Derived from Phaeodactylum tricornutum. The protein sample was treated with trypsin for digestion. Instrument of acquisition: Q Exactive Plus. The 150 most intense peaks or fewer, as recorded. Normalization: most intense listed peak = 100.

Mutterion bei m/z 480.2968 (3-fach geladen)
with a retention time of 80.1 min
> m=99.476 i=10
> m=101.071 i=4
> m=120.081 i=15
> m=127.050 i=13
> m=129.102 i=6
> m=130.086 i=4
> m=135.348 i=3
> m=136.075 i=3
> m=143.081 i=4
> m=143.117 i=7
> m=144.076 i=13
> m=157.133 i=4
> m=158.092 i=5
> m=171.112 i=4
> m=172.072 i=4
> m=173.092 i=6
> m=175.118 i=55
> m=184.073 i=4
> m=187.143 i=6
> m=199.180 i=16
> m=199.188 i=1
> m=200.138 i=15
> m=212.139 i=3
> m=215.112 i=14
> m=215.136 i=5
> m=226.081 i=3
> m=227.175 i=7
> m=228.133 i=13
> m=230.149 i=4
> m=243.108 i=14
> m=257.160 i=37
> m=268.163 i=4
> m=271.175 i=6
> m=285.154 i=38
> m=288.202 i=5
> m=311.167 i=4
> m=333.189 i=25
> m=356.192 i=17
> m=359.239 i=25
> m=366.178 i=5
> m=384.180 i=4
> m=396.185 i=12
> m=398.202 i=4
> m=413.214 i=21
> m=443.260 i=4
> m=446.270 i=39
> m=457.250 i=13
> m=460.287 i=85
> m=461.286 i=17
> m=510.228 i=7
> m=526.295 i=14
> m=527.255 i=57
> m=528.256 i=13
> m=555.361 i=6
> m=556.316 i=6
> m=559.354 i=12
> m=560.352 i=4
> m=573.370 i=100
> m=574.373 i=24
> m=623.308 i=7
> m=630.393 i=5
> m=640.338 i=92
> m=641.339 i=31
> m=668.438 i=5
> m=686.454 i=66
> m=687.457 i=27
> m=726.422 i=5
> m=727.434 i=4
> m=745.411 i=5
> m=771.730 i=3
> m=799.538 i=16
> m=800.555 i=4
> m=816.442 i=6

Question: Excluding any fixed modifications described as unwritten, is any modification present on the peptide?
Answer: Yes, the peptide carries carbamidomethylation on the N-terminus.

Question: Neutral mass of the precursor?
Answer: That works out to 1437.869 Da: (m/z − 1.00728) × 3.

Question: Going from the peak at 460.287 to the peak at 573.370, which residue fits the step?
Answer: The peaks are 113.083 apart, matching leucine or isoleucine (L/I) with residue mass 113.084.

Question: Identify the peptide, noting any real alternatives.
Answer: (cam)-NLQNLLILTAIR 85%

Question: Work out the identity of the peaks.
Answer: y5 (573.370), b5 (640.338), y4 (460.287), y6 (686.454), b4 (527.255), y1 (175.118), b2 (285.154), a2 (257.160), b5 iso1 (641.339), y6 iso1 (687.457), y3 (359.239), y5 iso1 (574.373), b3 (413.214), internal LQN (356.192), y4 iso1 (461.286), internal LL-CO (199.180), y7 (799.538), internal NL-CO (200.138), internal QN (243.108), internal QN-CO (215.112), internal NL (228.133), a1 (144.076), b4 iso1 (528.256), b3-NH3 (396.185), internal LL (227.175), b4-NH3 (510.228), b5-NH3 (623.308), internal TA (173.092), y5-H2O (555.361), y2-NH3 (271.175), y6-H2O (668.438), y1-NH3 (158.092), y2 (288.202), b1 (172.072), y4-NH3 (443.260), immonium Q (101.071)

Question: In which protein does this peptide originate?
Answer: Clathrin heavy chain (CHC, B7G4Y3), residues 1019 to 1030.

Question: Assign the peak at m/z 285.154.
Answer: The ion b2 gives the peak at m/z 285.154; it corresponds to the first 2 residues (NL), charge 1+.

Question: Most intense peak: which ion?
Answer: The signal at m/z 573.370 corresponds to y5, namely the last 5 residues (LTAIR), charge 1+.

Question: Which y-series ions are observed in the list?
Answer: y1, y2, y3, y4, y5, y6 and y7.